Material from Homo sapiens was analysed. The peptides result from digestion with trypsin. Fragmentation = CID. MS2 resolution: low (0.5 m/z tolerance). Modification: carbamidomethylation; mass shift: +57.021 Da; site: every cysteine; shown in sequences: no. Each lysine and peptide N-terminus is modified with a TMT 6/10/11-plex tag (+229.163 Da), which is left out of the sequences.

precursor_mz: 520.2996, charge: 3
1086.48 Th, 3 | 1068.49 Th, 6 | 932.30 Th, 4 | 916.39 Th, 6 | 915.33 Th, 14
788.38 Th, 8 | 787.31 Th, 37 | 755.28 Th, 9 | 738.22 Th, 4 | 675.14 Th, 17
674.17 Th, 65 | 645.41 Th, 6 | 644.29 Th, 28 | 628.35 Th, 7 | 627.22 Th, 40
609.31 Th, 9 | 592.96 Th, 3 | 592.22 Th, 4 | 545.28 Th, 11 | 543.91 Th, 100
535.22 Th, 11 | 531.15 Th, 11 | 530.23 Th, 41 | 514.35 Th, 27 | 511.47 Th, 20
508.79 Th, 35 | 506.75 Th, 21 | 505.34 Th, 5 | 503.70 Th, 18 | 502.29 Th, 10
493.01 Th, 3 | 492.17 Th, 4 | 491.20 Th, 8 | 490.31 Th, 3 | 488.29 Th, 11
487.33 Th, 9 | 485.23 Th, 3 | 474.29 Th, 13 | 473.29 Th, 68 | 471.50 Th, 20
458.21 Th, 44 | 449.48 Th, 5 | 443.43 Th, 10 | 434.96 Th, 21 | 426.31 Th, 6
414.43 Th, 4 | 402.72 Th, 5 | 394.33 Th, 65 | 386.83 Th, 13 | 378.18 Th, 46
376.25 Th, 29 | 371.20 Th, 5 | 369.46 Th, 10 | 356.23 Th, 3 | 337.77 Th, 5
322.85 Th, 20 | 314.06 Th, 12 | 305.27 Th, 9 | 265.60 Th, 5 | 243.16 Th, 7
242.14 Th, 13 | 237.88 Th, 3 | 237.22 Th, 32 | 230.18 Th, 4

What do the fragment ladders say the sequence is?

The precursor ion at m/z 520.2996 carries charge 3+, so its neutral mass is 1557.877 Da.

For the y series, read from the C-terminus and start from water plus a proton (19.018):
y1 376.25: +357.23 = K(+229.16)
y2 473.29: +97.04 = P
y3 530.23: +56.94 = G
y4 644.29: +114.06 = N
Mass difference, last y ion to MH+: 914.59 = a gap of unknown composition

b-ion ladder, read starting at the N-terminus, from a single proton (1.007):
b ion 545.28: +544.27 = a gap that fits E + W, after taking off the terminal +229.16 (order open)
b ion 674.17: +128.89 = E
b ion 787.31: +113.14 = L/I
b ion 915.33: +128.02 = Q
b ion 1086.48: +171.15 = a gap that fits G + N (order open)
End of the b ladder to MH+ - H2O: 454.39 = a gap that fits K(+229.16) + P (order open)

Putting the steps together: [544.27]ELQNGPK. This is not a full sequence. I and L are not distinguished.

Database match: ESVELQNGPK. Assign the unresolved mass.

[TMT6plex]-ESV accounts for the 544.27 gap (calc. 544.306).
Calculated mass 1557.877 Da; observed 1557.877 Da.

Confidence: 0.99
Interpreted peaks: 543.91 [b8++], 473.29 [y2+], 674.17 [b4+], 394.33 [b5++], 458.21 [b6++], 530.23 [y3+], 627.22 [y4-NH3+], 787.31 [b5+], 237.22 [y2++], 376.25 [y1+], 644.29 [y4+], 514.35 [prec-H2O+++], 322.85 [y4++], 675.14 [b4+ 13C], 915.33 [b6+], 386.83 [y5++], 474.29 [y2+ 13C], 545.28 [b3+], 531.15 [y3+ 13C], 443.43 [y6++], 755.28 [y5-NH3+], 788.38 [b5+ 13C], 628.35 [y4-NH3+ 13C], 645.41 [y4+ 13C], 1068.49 [b8-H2O+], 916.39 [b6+ 13C], 265.60 [y3++], 1086.48 [b8+]